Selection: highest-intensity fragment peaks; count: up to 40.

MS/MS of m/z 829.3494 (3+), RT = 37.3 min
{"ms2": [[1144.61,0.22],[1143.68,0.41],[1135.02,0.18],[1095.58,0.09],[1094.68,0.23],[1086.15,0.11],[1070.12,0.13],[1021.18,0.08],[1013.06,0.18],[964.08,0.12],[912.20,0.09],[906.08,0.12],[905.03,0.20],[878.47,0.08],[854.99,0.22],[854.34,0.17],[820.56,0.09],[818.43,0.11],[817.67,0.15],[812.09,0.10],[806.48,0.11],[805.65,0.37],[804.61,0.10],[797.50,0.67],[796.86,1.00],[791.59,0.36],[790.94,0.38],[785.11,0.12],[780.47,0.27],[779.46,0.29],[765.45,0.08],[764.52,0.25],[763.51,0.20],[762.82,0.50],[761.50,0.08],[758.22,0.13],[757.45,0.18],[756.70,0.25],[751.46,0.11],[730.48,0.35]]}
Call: TVFNSETPSRQNS(ph)VSSNTS(ph)QR
Confidence in the match: long shot, 10%
Other contenders: TVFNSETPSRQNS(ph)VSS(ph)NTSQR, long shot, 10%; TVFNSETPS(ph)RQNSVSSNTS(ph)QR, long shot, 5%; TVFNSETPSRQNS(ph)VS(ph)SNTSQR, long shot, 5%; anything else, likely, 70%
Peaks accounted for for the leading candidate:
761.50: y7-H3PO4+
779.46: b7+
796.86: precursor-H3PO4+++
854.34: y14++
905.03: y15++
964.08: y17-H3PO4++
1013.06: y17++
1021.18: y18-H3PO4++
1070.12: y18++
1143.68: y19++

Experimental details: The sample under study is from Mus musculus. The sample: material: heart; extract: phosphopeptide enrichment (Fe-IMAC); method: LTQ Orbitrap Velos, CID ion trap MS/MS. Peptides were produced with trypsin as the protease. The method of fragmentation was CID. Expect fragment mass errors of up to 0.5 m/z.